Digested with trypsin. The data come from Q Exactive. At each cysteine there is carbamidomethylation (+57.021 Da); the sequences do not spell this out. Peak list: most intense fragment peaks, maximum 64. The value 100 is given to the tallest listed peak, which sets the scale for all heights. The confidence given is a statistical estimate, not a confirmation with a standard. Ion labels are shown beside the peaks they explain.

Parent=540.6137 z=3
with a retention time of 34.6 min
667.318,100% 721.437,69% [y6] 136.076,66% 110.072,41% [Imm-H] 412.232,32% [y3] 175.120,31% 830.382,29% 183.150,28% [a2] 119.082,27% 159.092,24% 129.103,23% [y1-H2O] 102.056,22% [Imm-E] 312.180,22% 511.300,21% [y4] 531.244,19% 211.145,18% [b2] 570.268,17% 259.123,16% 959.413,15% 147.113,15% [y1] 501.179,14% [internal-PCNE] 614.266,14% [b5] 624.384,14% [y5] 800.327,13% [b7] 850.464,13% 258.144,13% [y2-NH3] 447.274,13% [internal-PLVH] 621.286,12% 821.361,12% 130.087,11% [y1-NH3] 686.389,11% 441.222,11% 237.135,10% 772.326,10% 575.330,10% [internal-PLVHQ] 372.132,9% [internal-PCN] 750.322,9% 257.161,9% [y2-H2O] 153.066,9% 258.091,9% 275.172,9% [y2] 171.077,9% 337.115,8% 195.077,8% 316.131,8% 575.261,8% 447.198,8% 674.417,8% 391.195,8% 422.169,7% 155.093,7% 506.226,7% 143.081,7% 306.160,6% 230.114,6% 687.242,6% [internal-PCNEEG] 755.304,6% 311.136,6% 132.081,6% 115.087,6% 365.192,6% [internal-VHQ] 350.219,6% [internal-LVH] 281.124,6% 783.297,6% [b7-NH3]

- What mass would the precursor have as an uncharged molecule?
  The expression (m/z − 1.00728) × 3 evaluates to 1618.819 Da.

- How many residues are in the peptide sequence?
  Peptide length = 14 residues.

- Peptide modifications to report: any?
  Nope.

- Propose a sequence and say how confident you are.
  LPCNEEGVPLVHQK [0.99]
Probably co-isolated: EGTSTWEYPEEHR, charge 3, m/z 540.90; its peaks: 175.120 y1, 312.180 y2, 441.222 y3, 570.268 y4, 667.318 y5, 830.382 y6